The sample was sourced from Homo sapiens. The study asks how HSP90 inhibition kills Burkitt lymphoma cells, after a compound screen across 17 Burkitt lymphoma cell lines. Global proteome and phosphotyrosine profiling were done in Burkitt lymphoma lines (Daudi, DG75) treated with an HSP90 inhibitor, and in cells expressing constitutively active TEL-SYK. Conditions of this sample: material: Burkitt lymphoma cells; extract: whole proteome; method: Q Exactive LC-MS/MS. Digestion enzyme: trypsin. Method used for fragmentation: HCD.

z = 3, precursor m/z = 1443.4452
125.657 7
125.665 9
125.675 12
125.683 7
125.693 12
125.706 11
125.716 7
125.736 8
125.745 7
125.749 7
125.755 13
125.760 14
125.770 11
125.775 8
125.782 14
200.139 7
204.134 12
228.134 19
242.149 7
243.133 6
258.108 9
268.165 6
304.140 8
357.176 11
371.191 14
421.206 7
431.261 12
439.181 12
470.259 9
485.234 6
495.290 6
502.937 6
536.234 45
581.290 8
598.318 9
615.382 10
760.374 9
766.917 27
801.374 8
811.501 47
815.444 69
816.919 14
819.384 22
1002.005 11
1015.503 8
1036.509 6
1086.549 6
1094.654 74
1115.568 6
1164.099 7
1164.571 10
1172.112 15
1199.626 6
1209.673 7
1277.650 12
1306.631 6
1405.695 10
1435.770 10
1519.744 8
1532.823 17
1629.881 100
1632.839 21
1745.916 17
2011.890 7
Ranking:
1) VNLSQDLEHQLQNIIQELNLEILPPPEDPSVPVALNIGK selected as M+1 - very likely
Modified residues: none
Monoisotopic mass: 4326.3111 Da
Backbone bonds with an ion: 19 of 38
Order not shown by the fragments: V1-H9, Q16-E17, L18-N19, E21-L23, P26-E27, P29-V31, P32-V33, A34-L35, N36-I37, G38-K39
Peaks accounted for:
| m/z | ion |
|---|---|
| 200.14 | internal-NL-CO |
| 204.13 | y2 |
| 228.13 | internal-NL |
| 242.15 | internal-QL |
| 243.13 | internal-LE |
| 258.11 | internal-QE |
| 268.17 | internal-PVA |
| 357.18 | internal-QDL |
| 371.19 | internal-IQE |
| 421.21 | internal-PPPE |
| 431.26 | y4 |
| 439.18 | internal-PPED |
| 470.26 | internal-ELNL |
| 485.23 | internal-QELN |
| 495.29 | internal-PVALN |
| 536.23 | internal-PPPED |
| 615.38 | y6 |
| 760.37 | b13²⁺ |
| 766.92 | y15²⁺ |
| 811.50 | y8 |
| 815.44 | y16²⁺ |
| 816.92 | b14²⁺ |
| 1002.01 | b17²⁺ |
| 1036.51 | b9 |
| 1094.65 | y11 |
| 1115.57 | b19²⁺ |
| 1164.57 | b10 |
| 1172.11 | b20²⁺ |
| 1209.67 | y12 |
| 1277.65 | b11 |
| 1405.70 | b12 |
| 1435.77 | y14 |
| 1519.74 | b13 |
| 1532.82 | y15 |
| 1629.88 | y16 |
| 1632.84 | b14 |
| 1745.92 | b15 |